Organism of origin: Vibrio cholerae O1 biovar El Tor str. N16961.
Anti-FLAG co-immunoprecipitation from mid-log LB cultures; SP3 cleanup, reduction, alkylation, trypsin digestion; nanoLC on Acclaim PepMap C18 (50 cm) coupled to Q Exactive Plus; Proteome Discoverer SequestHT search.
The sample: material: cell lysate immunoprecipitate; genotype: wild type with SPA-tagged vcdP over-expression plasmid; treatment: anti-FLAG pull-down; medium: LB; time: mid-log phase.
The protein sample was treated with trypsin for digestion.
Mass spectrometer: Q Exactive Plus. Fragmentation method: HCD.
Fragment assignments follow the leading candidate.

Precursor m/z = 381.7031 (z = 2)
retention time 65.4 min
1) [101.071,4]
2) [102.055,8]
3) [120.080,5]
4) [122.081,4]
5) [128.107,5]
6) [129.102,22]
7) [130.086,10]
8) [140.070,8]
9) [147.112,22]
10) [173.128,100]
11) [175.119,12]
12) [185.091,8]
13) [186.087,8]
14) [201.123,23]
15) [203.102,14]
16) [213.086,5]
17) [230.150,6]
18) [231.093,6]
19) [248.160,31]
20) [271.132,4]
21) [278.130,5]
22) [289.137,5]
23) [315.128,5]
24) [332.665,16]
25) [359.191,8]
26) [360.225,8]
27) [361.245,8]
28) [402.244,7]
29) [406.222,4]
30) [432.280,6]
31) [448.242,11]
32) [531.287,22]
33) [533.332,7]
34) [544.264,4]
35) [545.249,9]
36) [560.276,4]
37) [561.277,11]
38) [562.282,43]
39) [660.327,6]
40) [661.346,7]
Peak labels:
- y1, 147.11
- y6, 661.35
- b5, 545.25
- y1-H2O, 129.10
- y1-NH3, 130.09
- y2-NH3, 201.12
- immonium E, 102.06
Possible peptides:
#1 TSELNAK 75%
#2 SLNAETK 10%
#3 something else 15%
The evidence is split between these peptides.